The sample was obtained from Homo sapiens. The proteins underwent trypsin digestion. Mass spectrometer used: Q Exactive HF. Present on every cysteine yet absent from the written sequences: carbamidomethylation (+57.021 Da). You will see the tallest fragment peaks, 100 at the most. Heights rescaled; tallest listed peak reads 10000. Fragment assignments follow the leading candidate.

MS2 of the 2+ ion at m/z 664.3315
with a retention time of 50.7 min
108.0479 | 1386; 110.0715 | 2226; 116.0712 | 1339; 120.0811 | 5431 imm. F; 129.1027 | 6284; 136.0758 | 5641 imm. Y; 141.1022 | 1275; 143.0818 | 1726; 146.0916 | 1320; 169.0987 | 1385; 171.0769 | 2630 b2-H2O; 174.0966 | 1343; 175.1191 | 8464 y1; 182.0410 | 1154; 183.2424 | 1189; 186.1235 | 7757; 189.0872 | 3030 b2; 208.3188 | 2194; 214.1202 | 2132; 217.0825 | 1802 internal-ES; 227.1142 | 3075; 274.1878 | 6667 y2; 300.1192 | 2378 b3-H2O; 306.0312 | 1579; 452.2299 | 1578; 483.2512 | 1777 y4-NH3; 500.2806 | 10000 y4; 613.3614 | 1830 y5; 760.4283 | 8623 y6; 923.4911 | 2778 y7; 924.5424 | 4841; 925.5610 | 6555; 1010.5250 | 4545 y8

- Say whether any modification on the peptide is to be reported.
  No modification to report.

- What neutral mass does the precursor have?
  The expression (m/z − 1.00728) × 2 evaluates to 1326.648 Da.

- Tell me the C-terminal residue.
  Arginine, written R.

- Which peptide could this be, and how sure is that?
    STESYFIPEVR (99%)

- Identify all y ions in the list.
  y1, y2, y4, y5, y6, y7 and y8.